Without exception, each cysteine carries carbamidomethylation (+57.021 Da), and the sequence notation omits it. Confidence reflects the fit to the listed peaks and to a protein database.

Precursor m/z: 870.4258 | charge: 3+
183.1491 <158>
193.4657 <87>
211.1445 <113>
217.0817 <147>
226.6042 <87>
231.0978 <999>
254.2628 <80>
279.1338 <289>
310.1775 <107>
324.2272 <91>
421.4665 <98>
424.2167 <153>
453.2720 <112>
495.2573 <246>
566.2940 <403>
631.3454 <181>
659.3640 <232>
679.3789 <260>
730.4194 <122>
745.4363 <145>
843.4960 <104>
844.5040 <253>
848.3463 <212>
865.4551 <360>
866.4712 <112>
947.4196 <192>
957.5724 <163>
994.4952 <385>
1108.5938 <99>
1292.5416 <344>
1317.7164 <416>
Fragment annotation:
1317.7164,y_11
566.2940,y_5
994.4952,y_8
865.4551,y_7
1292.5416,b_12
679.3789,y_6
495.2573,y_4
659.3640,y_11 2+
848.3463,b_8
947.4196,b_9
183.1491,int PL-CO
424.2167,y_3
217.0817,int SE
211.1445,int PL
453.2720,int EPLI
310.1775,y_2
324.2272,int PLI
Likeliest peptide: ATGQEM[+15.9949]DVVSEEPLIEWLAANYK
Certainty: 0.90
Chemical formula: C115H177N27O40S
Calculated mass: 2608.2367 Da
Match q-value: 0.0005
Protein match: Eukaryotic peptide chain release factor subunit 1 (SUP45, P12385)
Residues: 356-378
Neutral mass: 2608.256 Da

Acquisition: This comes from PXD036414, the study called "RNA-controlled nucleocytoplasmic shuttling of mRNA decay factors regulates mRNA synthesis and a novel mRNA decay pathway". In terms of species, the sample is from Saccharomyces cerevisiae. Recorded for this sample: treatment: anti-FLAG pull-down (bait Xrn1-FLAG); extract: SDS-PAGE in-gel tryptic digest. The digesting enzyme was trypsin. The peptide ions were fragmented by HCD; the mass spectrometer was Q Exactive.